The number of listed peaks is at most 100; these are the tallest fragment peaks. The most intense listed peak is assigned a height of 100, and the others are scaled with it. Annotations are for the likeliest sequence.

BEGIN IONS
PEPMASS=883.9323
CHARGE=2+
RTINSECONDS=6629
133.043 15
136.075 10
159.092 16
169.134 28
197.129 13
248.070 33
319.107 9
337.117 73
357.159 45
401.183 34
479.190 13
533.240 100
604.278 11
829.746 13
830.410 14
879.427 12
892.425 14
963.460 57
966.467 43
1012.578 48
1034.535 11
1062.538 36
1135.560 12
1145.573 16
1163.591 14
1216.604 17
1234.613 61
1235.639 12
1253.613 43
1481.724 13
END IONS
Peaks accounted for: 337.117 y3 +C[Carbamidomethyl]SA | 533.240 y5 +PV | 604.278 y6 +A | 892.425 b6 | 963.460 b7 +A | 1062.538 b8 +V | 1163.591 b9 +T | 1234.613 b10 +A | 319.107 y3-H2O | 1145.573 b9-H2O | 1216.604 b10-H2O | 830.410 b14-H2O²⁺ | 169.134 int(PV-CO) | 197.129 int(PV) | 248.070 int(C[Carbamidomethyl]S) | 357.159 int(PVC[Carbamidomethyl]) | 479.190 int(WYE) | 133.043 immonium C(cam) | 136.075 immonium Y | 159.092 immonium W
Assignment: KVWYEWAVTAPVC[Carbamidomethyl]SA, probability 0.90
Modified residues: carbamidomethylation on C13
Share of listed intensity explained: 71%
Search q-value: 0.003
Organism: Homo sapiens
Stretches of unproven order: K1-W6, P11-V12, C13-A15

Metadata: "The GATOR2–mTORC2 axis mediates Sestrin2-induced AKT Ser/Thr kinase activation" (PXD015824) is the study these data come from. Sample organism: Homo sapiens. Sample details: strain: HepG2; material: cell lysate; extract: anti-Flag pull-down; time: 24 h after adenovirus. The peptides come from proteins digested with trypsin. For these measurements the instrument was Orbitrap Fusion and fragmentation was done by HCD.